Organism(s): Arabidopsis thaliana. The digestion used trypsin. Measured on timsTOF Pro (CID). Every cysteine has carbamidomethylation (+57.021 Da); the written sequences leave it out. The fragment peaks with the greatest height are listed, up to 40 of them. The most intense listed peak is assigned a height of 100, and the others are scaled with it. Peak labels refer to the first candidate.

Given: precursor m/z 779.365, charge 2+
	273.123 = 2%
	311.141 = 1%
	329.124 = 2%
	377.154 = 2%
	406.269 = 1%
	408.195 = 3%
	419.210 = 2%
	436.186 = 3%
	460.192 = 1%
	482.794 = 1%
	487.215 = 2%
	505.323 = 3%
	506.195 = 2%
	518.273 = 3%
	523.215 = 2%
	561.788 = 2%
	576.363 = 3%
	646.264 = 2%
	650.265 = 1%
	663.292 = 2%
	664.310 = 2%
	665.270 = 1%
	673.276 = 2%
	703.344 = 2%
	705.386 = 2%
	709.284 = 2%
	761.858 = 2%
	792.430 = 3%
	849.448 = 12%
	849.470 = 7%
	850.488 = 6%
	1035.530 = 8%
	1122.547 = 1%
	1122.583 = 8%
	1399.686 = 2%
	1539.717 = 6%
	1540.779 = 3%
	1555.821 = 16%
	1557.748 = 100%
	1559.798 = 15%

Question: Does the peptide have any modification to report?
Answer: No, there is none to report.

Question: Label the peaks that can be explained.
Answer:
y4: 505.323
y6 +EA: 705.386
y7 +S: 792.430
y8 +G: 849.448
y9 +W: 1035.530
y9²⁺: 518.273
y10 +S: 1122.547
y10²⁺: 561.788
y12 +NY: 1399.686
b3 +TGN: 273.123
b4 +Y: 436.186
b5 +S: 523.215
b6 +W: 709.284
b5-NH3: 506.195
p: 1557.748

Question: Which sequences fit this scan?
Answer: TGNYSWGSEATTRK (99%)

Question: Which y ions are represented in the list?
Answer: y4, y6, y7, y8, y9, y10 and y12.

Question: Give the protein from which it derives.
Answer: Small ribosomal subunit protein eS8z (RPS8A, Q93VG5), residues 63 to 76.

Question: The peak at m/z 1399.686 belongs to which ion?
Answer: m/z 1399.686 corresponds to y12, i.e. the last 12 residues (NYSWGSEATTRK), charge 1+.